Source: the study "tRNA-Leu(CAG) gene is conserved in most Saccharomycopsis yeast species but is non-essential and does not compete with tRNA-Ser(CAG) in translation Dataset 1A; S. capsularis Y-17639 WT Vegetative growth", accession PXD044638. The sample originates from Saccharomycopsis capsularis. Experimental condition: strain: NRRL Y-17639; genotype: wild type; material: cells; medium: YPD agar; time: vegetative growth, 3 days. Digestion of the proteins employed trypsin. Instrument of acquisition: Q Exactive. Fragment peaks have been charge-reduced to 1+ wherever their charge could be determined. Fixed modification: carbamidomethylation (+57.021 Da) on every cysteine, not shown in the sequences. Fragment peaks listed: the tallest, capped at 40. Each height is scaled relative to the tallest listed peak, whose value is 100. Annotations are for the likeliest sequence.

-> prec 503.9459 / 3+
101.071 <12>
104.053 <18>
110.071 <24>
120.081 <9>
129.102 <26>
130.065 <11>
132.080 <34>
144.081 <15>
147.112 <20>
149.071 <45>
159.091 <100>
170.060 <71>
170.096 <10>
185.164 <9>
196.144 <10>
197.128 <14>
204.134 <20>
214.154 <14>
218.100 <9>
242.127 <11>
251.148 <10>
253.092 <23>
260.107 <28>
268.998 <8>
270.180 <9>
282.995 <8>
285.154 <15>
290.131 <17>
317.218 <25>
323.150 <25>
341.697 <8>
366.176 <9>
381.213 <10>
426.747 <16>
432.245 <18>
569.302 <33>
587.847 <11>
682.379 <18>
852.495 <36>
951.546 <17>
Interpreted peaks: Q immonium = 101.071, M immonium = 104.053, H immonium = 110.071, y1-H2O = 129.102, y1 = 147.112, W immonium = 159.091, y2 = 204.134, IH internal = 251.148, HD internal = 253.092, MQ internal = 260.107, LVG internal = 270.180, y5^2+ = 285.154, a2 = 290.131, y3 = 317.218, y6^2+ = 341.697, IHD internal = 366.176, y8^2+ = 426.747, y4 = 432.245, y5 = 569.302, y11-H2O^2+ = 587.847, y6 = 682.379, y8 = 852.495, y9 = 951.546
Proposed peptide: WMQLVGLIHDLGK [confident, 99%]
PTMs: none | Theoretical neutral mass: 1508.8174 Da | Error: -1.0 ppm | Intensity explained: 62% | Cleavages seen: 8 of 12 | Observed mass: 1508.816 Da | Stretches of unproven order: W1-L4, G6-L7